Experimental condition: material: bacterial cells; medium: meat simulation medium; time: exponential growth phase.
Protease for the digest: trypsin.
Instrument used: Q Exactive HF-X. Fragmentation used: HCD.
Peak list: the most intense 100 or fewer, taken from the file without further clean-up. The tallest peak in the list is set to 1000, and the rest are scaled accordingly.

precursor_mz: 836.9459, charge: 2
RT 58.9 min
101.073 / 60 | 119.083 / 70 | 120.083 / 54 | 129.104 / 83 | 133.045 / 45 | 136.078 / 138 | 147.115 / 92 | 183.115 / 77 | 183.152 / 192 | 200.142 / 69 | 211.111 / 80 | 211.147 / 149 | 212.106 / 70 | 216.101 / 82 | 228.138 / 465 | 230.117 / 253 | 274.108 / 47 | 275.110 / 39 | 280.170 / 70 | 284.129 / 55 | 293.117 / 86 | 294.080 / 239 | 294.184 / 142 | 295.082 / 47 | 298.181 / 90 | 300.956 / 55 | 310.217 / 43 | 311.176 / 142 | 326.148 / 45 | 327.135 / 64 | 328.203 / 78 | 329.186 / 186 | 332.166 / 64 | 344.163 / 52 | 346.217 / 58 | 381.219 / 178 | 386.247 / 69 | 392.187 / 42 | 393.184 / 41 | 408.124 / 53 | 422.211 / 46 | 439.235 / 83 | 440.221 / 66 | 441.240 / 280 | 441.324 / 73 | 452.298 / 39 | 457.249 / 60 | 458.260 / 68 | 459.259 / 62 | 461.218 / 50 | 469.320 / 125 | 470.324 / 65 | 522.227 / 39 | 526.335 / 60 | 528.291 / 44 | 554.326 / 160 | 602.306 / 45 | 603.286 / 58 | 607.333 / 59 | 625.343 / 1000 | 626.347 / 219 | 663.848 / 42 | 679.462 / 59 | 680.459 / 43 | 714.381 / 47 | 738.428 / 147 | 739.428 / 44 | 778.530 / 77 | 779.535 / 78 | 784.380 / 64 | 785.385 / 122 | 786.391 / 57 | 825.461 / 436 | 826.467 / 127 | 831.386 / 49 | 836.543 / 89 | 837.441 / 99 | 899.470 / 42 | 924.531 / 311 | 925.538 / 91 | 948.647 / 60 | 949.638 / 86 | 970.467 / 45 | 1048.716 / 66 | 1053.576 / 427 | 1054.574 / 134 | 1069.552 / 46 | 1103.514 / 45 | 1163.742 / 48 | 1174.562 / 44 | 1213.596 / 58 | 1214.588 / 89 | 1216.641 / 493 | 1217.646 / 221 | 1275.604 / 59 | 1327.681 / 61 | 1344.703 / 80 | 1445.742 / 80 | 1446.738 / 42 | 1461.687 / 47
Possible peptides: {"LNTQYEVSLPFSFK": "99%"}
Precursor mass error: +15.8 ppm; Neutral mass: 1671.877 Da
Ions assigned: 101.07 = imm. Q | 120.08 = imm. F | 129.10 = y1-H2O | 136.08 = imm. Y | 147.12 = y1 | 183.15 = int(LP-CO) | 200.14 = a2 | 211.11 = b2-NH3 | 211.15 = int(LP) | 212.11 = int(TQ-H2O) | 216.10 = int(NT) | 228.14 = b2 | 230.12 = int(TQ) | 280.17 = int(SLP-H2O) | 293.12 = int(YE) | 294.18 = y2 | 298.18 = int(SLP) | 311.18 = b3-H2O | 326.15 = int(NTQ-H2O) | 329.19 = b3 | 332.17 = int(PFS) | 344.16 = int(NTQ) | 381.22 = y3 | 392.19 = int(YEV) | 393.18 = int(TQY) | 439.24 = b4-H2O | 440.22 = b4-NH3 | 457.25 = b4 | 522.23 = int(TQYE) | 528.29 = y4 | 602.31 = b5-H2O | 603.29 = b5-NH3 | 607.33 = y5-H2O | 625.34 = y5 | 626.35 = y5+i | 663.85 = y11-H2O^2 | 714.38 = y12-H2O^2 | 738.43 = y6 | 739.43 = y6+i | 825.46 = y7 | 826.47 = y7+i | 924.53 = y8 | 925.54 = y8+i | 1053.58 = y9 | 1054.57 = y9+i | 1216.64 = y10 | 1217.65 = y10+i | 1327.68 = y11-NH3 | 1344.70 = y11 | 1445.74 = y12 | 1446.74 = y12+i